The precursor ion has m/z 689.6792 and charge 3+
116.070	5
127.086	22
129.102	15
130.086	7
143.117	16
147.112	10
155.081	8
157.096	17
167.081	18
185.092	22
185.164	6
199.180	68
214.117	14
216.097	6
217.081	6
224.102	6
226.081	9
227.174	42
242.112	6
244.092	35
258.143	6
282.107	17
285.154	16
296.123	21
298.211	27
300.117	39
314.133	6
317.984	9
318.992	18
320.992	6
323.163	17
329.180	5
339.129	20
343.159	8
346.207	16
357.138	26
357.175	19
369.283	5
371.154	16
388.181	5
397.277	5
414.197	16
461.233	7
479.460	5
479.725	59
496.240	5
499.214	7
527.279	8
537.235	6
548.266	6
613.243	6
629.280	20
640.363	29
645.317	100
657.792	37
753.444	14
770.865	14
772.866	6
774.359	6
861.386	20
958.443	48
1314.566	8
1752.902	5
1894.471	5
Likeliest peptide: IIAVNEIGPSDPSEPSDAQK (0.99)
Theoretical neutral mass: 2066.0168 Da | Precursor mass error: -0.5 ppm | Matched intensity: 88% | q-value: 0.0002 | Protein's organism: Brugia malayi | Measured neutral mass: 2066.016 Da | Residues whose order the peaks leave open: N5-E6, P9-S10, A18-Q19
Assigned peaks:
116.070	5 = ?
127.086	22 = int. GP-CO
129.102	15 = y1-H2O
130.086	7 = y1-NH3
143.117	16 = ?
147.112	10 = y1
155.081	8 = int. GP
157.096	17 = int. PS-CO
167.081	18 = int. PS-H2O
185.092	22 = int. PS
185.164	6 = ?
199.180	68 = a2
214.117	14 = int. VN
216.097	6 = int. NE-CO
217.081	6 = int. SE
224.102	6 = int. GPS-H2O
226.081	9 = int. NE-H2O
227.174	42 = b2
242.112	6 = int. GPS
244.092	35 = int. NE
258.143	6 = y2-NH3
282.107	17 = int. PSD-H2O
285.154	16 = int. AVN
296.123	21 = int. PSE-H2O
298.211	27 = b3
300.117	39 = int. PSD
314.133	6 = int. PSE
317.984	9 = ?
318.992	18 = ?
320.992	6 = ?
323.163	17 = y6²⁺
329.180	5 = y3-NH3
339.129	20 = ?
343.159	8 = int. VNE
346.207	16 = y3
357.138	26 = int. GPSD
357.175	19 = int. NEI
369.283	5 = a4
371.154	16 = int. PSDA
388.181	5 = ?
397.277	5 = b4
414.197	16 = int. AVNE
461.233	7 = y4
479.460	5 = ?
479.725	59 = y9²⁺
496.240	5 = ?
499.214	7 = int. PSDAQ
527.279	8 = ?
537.235	6 = y10²⁺
548.266	6 = y5
613.243	6 = int. PSDPSE
629.280	20 = y12²⁺
640.363	29 = b6
645.317	100 = y6
657.792	37 = y13²⁺
753.444	14 = b7
770.865	14 = ?
772.866	6 = ?
774.359	6 = y7
861.386	20 = y8
958.443	48 = y9
1314.566	8 = y13
1752.902	5 = ?
1894.471	5 = ?

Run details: Biological source: Brugia malayi. Sample conditions: material: whole worms; time: adult female; treatment: PNGase F deglycosylation in 18O water; extract: total tryptic peptides (no enrichment). Cleaved with trypsin. The mass spectrometer used was Q Exactive, with HCD as the fragmentation method.